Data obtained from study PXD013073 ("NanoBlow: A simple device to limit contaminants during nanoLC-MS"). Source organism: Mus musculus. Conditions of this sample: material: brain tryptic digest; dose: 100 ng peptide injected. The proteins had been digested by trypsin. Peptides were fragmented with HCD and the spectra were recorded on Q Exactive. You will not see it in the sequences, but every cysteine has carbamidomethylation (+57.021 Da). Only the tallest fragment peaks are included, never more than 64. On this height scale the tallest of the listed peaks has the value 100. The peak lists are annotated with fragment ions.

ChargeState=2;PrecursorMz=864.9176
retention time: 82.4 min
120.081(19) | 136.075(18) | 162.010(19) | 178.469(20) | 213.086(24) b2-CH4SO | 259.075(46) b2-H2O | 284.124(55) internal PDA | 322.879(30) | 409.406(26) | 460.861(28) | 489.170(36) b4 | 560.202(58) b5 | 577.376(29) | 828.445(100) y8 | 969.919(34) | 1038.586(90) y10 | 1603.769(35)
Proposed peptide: [Acetyl]-SM[Oxidation]PDAMPLPGVGEELK, probability 0.90
PTMs: acetylation on the N-terminus and oxidation on M2
Formula: C74H121N17O26S2
Error: +5.6 ppm
Intensity explained: 61%
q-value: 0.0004
From protein: S-adenosylhomocysteine hydrolase-like protein 1 (Ahcyl1, Q80SW1)
Taxon: Mus musculus